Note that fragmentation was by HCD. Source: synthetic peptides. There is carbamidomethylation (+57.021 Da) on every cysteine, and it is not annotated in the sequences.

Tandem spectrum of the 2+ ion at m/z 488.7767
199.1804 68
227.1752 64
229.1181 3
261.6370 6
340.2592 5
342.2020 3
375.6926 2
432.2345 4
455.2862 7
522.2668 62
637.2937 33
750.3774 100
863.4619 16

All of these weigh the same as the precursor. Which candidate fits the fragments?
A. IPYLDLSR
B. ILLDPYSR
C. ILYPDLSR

B; ILLDPYSR. Matches (b and y ions) = 2 for A, 10 for B and 5 for C.

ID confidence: high
Matched peaks:
a2+: 199.1804
b2+: 227.1752
int LD: 229.1181
y4++: 261.6370
b3+: 340.2592
int LLD: 342.2020
y6++: 375.6926
y7++: 432.2345
b4+: 455.2862
y4+: 522.2668
y5+: 637.2937
y6+: 750.3774
y7+: 863.4619